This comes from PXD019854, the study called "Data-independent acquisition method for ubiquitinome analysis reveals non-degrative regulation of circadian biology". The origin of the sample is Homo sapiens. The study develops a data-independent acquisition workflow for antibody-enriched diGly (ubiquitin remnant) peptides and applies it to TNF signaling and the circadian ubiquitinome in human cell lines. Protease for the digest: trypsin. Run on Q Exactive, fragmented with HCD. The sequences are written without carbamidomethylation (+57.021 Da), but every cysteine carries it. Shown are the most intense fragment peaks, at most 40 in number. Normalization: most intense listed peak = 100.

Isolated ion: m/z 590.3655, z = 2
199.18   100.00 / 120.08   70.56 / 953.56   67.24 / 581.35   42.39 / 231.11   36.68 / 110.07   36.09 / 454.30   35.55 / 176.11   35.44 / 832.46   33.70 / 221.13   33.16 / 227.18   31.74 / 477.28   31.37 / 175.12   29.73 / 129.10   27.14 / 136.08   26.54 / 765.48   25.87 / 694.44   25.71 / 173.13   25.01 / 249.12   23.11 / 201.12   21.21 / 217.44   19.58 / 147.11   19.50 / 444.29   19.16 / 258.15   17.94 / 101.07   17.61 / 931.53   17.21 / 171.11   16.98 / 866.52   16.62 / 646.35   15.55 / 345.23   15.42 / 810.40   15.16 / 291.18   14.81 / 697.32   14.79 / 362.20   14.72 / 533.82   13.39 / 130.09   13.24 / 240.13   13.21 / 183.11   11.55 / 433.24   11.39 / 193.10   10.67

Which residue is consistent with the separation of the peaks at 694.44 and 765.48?
The gap equals 71.04 and corresponds to alanine (A), which has a residue mass of 71.04.

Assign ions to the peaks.
175.12 -> y1 +R, 345.23 -> y3 +AV, 444.29 -> y4 +V, 581.35 -> y5 +H, 291.18 -> y5++, 694.44 -> y6 +L, 765.48 -> y7 +A, 866.52 -> y8 +T, 953.56 -> y9 +S, 477.28 -> y9++, 533.82 -> y10++ +L, 227.18 -> b2 +LL, 199.18 -> a2, 171.11 -> internal VA, 173.13 -> internal LS-CO, 183.11 -> internal LS-H2O, 201.12 -> internal LS, 110.07 -> imm(H)

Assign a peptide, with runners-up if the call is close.
LLSTALHVAVR (0.99)
Probable second peptide in the scan: FTVSVNVAAGSK/2 at m/z 590.32, with 147.11 -> y1, 249.12 -> b2, 362.20 -> y4, 433.24 -> y5, 646.35 -> y7, 832.46 -> y9, 931.53 -> y10